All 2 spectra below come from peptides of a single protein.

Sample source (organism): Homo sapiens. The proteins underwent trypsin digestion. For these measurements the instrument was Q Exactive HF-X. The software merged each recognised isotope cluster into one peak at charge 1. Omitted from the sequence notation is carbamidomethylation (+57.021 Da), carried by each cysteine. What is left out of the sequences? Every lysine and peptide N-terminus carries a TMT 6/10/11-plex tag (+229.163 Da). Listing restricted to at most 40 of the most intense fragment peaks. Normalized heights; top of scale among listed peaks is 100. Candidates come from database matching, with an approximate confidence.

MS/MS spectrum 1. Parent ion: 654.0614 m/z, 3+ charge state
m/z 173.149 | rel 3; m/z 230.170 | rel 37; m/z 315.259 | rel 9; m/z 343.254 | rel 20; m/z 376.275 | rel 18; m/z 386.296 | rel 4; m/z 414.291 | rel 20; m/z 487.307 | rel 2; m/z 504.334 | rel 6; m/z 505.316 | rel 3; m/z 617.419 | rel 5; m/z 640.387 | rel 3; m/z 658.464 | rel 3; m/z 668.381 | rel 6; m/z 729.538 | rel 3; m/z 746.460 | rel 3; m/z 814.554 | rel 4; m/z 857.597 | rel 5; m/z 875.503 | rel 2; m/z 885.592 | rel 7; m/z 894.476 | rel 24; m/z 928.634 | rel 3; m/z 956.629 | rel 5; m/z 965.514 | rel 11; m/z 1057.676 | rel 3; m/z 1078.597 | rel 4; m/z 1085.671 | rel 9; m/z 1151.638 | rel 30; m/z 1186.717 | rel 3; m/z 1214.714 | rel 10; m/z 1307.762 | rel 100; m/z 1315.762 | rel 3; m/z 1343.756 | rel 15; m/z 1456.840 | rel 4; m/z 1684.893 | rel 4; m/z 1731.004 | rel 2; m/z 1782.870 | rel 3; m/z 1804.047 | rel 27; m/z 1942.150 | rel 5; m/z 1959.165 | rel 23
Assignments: 376.28 (y1), 504.33 (y2), 617.42 (y3), 746.46 (y4), 875.50 (y5), 658.46 (b2), 814.55 (b4), 885.59 (b5), 956.63 (b6), 1085.67 (b7), 1214.71 (b8), 1343.76 (b9), 1456.84 (b10), 487.31 (y2-17), 729.54 (a3), 857.60 (a5), 928.63 (a6), 1057.68 (a7), 1186.72 (a8), 1315.76 (a9), 230.17 (intact tag)
Interpretation: AKVGAAEEELQK
Confidence: 0.99

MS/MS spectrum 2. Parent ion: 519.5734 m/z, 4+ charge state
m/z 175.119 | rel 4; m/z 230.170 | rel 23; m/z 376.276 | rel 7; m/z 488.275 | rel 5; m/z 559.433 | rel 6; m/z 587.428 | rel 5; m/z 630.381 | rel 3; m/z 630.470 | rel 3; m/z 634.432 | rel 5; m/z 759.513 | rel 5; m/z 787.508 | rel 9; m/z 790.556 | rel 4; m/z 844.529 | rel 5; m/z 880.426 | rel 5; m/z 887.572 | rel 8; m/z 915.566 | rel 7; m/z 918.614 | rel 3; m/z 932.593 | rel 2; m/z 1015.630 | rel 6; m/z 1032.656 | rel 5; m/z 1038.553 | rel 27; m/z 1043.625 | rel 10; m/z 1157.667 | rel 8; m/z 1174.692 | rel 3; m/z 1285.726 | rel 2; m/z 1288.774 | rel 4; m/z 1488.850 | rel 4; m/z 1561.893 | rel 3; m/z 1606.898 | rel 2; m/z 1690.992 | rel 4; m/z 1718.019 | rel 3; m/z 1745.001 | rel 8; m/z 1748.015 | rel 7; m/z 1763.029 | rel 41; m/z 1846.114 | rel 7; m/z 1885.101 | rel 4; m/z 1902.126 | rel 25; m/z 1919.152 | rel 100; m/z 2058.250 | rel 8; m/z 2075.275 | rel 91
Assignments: 376.28 (y1), 790.56 (y3), 918.61 (y4), 1032.66 (y5), 1288.77 (y8), 1488.85 (y10), 587.43 (b1), 787.51 (b3), 844.53 (b4), 915.57 (b5), 1043.63 (b6), 1157.67 (b7), 1285.73 (b8), 1015.63 (y5-17), 559.43 (a1), 630.47 (a2), 759.51 (a3), 887.57 (a5), 2075.28 (p), 230.17 (intact tag)
Interpretation: KAEGAQNQGKK
Confidence: 0.99

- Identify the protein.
  Ribosome-binding protein 1 (RRBP1, Q9P2E9).

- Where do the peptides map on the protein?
  KAEGAQNQGKK (261-271), AKVGAAEEELQK (1158-1169).

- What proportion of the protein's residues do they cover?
  Sequence coverage: 23/1410 residues, 2%.